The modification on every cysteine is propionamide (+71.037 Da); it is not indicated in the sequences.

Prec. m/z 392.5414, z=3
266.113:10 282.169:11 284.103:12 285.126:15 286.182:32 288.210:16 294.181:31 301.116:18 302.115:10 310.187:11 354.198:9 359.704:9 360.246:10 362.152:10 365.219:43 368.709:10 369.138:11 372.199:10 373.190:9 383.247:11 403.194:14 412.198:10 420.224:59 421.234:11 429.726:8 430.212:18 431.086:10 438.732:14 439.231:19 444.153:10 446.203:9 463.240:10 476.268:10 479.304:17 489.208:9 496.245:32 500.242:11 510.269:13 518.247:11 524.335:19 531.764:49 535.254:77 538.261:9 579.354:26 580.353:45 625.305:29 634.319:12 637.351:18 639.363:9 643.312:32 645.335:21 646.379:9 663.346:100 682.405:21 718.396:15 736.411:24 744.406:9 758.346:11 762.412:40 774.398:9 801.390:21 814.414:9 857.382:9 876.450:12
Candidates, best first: {"IADNVKDWSK": "99%"}
Mods: none; Intensity explained: 38%; Bonds covered: 7 of 9; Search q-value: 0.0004; Neutral mass: 1174.602 Da; Termini: one end was not made by the enzyme; Order not fixed by the main ion series: W8-K10
Fragment assignments:
301.116  int. ADN
403.194  y3-NH3
420.224  y3
429.726  y7-H2O++
430.212  int. KDW
438.732  y7++
496.245  y8++
531.764  y9++
535.254  y4
645.335  y5-H2O
663.346  y5
744.406  y6-H2O
762.412  y6
876.450  y7

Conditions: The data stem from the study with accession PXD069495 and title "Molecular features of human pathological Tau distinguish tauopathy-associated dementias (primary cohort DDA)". The sample under study is from Homo sapiens. Conditions of this sample: material: cerebral cortex; clinical group: Alzheimer disease; extract: sarkosyl-insoluble fraction. The proteins underwent trypsin digestion. The measurements were made on timsTOF Pro.